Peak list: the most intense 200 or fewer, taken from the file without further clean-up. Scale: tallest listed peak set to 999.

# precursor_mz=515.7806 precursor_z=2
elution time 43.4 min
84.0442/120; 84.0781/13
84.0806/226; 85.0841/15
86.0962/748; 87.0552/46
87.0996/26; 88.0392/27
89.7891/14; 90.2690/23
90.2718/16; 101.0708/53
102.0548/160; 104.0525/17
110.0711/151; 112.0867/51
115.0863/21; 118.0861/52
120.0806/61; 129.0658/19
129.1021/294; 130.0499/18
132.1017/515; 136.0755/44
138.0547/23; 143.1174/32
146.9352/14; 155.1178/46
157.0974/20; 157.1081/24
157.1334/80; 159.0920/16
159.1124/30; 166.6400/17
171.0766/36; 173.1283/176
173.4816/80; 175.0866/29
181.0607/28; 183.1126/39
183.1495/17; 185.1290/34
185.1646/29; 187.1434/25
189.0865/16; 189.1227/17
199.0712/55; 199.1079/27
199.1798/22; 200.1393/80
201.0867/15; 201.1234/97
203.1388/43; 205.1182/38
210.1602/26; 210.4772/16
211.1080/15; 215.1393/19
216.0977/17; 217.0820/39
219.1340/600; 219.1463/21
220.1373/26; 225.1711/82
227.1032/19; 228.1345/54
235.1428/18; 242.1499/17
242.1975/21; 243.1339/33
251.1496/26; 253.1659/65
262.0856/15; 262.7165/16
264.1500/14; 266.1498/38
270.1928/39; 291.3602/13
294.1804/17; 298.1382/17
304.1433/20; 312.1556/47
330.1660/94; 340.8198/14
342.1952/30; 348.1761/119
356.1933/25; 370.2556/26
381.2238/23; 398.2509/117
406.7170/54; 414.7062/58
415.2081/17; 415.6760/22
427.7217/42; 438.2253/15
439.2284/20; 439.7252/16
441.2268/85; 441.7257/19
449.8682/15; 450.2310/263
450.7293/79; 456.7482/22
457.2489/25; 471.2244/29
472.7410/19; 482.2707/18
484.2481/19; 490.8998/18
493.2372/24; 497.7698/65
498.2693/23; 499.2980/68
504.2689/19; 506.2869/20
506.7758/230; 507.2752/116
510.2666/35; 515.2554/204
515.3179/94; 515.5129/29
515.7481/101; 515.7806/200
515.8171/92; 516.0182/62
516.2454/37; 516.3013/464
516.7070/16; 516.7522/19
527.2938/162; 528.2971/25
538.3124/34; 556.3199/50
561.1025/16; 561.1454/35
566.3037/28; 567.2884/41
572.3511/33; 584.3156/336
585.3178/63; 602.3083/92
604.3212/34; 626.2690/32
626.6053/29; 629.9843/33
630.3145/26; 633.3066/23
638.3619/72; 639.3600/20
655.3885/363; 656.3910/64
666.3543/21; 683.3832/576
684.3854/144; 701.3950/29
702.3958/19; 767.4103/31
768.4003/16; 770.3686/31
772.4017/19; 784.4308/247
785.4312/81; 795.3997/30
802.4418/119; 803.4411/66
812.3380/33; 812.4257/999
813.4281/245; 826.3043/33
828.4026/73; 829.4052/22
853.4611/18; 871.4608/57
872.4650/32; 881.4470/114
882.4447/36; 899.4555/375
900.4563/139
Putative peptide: RIQEGVESL
ID confidence: near certain, 99%
Modifications: none | Monoisotopic mass: 1029.5455 Da | Precursor mass error: +1.1 ppm | Matched intensity: 64% | Protein match: Propionyl-CoA carboxylase beta chain, mitochondrial (PCCB, P05166) | Location: 165-173 | Neutral mass: 1029.547 Da
Peak annotations: 84.0442 is imm(E-H2O); 86.0962 is imm(L/I); 87.0996 is imm(L/I) isotope; 101.0708 is imm(Q); 102.0548 is imm(E); 112.0867 is imm(R-NH3); 129.1021 is internal GV-CO; 132.1017 is y1+; 157.0974 is internal GV; 189.0865 is internal ES-CO; 199.0712 is internal ES-H2O; 201.1234 is y2-H2O+; 217.0820 is internal ES; 219.1340 is y2+; 220.1373 is y2+ isotope; 242.1499 is internal IQ; 242.1975 is a2+; 253.1659 is b2-NH3+; 264.1500 is b4++; 270.1928 is b2+; 330.1660 is y3-H2O+; 342.1952 is b6++; 348.1761 is y3+; 370.2556 is a3+; 381.2238 is b3-NH3+; 398.2509 is b3+; 406.7170 is b7++; 441.2268 is b8-H2O++; 441.7257 is b8-H2O++ isotope; 450.2310 is b8++; 450.7293 is b8++ isotope; 499.2980 is a4+; 504.2689 is y5+; 506.7758 is precursor-H2O++; 507.2752 is precursor-H2O++ isotope; 510.2666 is b4-NH3+; 515.7806 is precursor++; 527.2938 is b4+; 528.2971 is b4+ isotope; 556.3199 is a5+; 566.3037 is b5-H2O+; 567.2884 is b5-NH3+; 584.3156 is b5+; 585.3178 is b5+ isotope; 633.3066 is y6+; 655.3885 is a6+; 656.3910 is a6+ isotope; 666.3543 is b6-NH3+; 683.3832 is b6+; 684.3854 is b6+ isotope; 784.4308 is a7+; 785.4312 is a7+ isotope; 795.3997 is b7-NH3+; 812.4257 is b7+; 813.4281 is b7+ isotope; 871.4608 is a8+; 872.4650 is a8+ isotope; 881.4470 is b8-H2O+; 882.4447 is b8-H2O+ isotope; 899.4555 is b8+; 900.4563 is b8+ isotope

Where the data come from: Sampled organism(s): Homo sapiens. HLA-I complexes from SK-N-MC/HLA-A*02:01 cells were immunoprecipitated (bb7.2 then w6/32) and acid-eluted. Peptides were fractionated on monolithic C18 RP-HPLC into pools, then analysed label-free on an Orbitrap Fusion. Conditions of this sample: run type: fraction series; strain: SK-N-MC expressing HLA-A*02:01; material: cells; health: Ewing sarcoma; treatment: interferon gamma; dose: 100 IU/mL; time: 24 h; extract: HLA class I peptides (bb7.2 immunoprecipitation); fraction: 9. Proteolytic digestion was not part of the sample preparation. The instrument in this experiment was Orbitrap Fusion; ions were fragmented by HCD.